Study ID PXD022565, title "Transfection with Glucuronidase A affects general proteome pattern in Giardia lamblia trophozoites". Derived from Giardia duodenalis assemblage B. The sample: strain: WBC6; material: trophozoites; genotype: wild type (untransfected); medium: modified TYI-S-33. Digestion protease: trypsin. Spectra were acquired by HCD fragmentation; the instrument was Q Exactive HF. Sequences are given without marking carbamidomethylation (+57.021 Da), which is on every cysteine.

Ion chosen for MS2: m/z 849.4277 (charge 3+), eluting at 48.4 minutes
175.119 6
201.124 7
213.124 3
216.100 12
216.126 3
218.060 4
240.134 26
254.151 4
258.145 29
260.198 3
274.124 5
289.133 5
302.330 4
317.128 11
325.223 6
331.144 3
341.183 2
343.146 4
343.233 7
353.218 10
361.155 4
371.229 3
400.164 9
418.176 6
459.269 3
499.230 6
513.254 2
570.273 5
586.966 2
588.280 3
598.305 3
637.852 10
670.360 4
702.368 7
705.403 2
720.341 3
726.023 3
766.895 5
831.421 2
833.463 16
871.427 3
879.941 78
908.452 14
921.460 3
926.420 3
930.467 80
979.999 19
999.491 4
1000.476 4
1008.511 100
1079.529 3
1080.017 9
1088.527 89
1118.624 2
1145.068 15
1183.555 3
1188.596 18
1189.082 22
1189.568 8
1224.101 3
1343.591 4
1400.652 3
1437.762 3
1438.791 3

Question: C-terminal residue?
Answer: Arginine, written R.

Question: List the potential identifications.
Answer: VASLCGVTPEEEARVDQFVAAAAR
Assignment confidence: 99%

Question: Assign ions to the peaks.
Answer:
m/z 175.12: y1
m/z 201.12: int(SL)
m/z 218.06: int(CG)
m/z 240.13: b3-H2O
m/z 258.15: b3
m/z 274.12: int(LC)
m/z 317.13: int(CGV)
m/z 331.14: int(LCG)
m/z 343.15: int(SLC-H2O)
m/z 343.23: a4
m/z 353.22: b4-H2O
m/z 361.16: int(SLC)
m/z 371.23: b4
m/z 418.18: int(SLCG)
m/z 459.27: y5
m/z 513.25: b5-H2O
m/z 570.27: b6-H2O
m/z 588.28: b6
m/z 637.85: y12^2
m/z 702.37: y13^2
m/z 705.40: y7
m/z 766.90: y14^2
m/z 831.42: y15^2
m/z 833.46: y8
m/z 871.43: y16-NH3^2
m/z 879.94: y16^2
m/z 921.46: y17-H2O^2
m/z 930.47: y17^2
m/z 980.00: y18^2
m/z 1008.51: y19^2
m/z 1079.53: y20-H2O^2
m/z 1080.02: b20^2
m/z 1088.53: y20^2
m/z 1145.07: y21^2
m/z 1188.60: y22^2
m/z 1224.10: y23^2

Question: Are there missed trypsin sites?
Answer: No cut occurred after R14, so the count is 1.

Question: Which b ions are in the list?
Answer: b3, b4, b6 and b20.

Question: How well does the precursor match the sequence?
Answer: The calculated m/z equals 849.4271; accordingly, the error equals +0.7 ppm.

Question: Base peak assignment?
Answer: The peak at m/z 1008.511 comes from y19^2, that is, the last 19 residues (GVTPEEEARVDQFVAAAAR), charge 2+.